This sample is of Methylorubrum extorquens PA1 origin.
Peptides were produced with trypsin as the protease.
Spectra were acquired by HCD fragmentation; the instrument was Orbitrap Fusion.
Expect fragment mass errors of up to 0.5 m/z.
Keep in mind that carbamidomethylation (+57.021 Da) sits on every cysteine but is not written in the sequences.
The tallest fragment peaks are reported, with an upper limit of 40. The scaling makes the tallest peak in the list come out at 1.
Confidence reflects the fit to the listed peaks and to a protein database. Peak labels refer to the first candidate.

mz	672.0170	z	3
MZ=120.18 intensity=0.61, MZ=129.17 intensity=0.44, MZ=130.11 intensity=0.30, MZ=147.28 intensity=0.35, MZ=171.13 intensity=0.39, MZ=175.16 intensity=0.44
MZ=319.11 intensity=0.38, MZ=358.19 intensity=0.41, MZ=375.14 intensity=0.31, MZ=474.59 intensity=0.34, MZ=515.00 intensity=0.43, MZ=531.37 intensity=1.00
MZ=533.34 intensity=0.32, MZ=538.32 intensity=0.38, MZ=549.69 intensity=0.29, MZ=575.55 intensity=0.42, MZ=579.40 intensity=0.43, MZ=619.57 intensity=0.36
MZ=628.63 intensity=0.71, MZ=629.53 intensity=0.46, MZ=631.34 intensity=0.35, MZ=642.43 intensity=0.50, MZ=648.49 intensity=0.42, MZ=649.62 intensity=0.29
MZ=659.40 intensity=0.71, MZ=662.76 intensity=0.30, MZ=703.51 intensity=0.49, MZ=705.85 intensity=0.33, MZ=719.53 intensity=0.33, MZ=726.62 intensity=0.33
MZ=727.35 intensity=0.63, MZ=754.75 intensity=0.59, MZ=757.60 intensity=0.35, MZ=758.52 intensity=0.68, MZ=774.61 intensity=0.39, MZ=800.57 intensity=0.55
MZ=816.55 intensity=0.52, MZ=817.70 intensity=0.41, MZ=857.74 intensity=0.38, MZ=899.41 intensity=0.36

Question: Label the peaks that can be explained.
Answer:
175.16: y1 +R
375.14: y3 +AE
531.37: y5 +GV
659.40: y6 +Q
758.52: y7 +V
800.57: b8
515.00: b10++ +VE
579.40: b11++ +E
549.69: y10-H2O++ or y10-NH3++
120.18: Imm-F

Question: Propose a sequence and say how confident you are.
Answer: GRVFDGPAVEEVVQGVAER
Match probability: 0.99
Runners-up: none

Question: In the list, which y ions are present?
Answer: y1, y3, y5, y6 and y7.

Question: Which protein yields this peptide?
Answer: pyridoxal kinase (pdxY, A0AAX3WA12), residues 50 to 68 (shared; other genes: 1).

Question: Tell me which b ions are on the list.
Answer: b8, b10 and b11.

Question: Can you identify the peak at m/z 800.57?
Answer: m/z 800.57 represents b8, namely the first 8 residues (GRVFDGPA), charge 1+.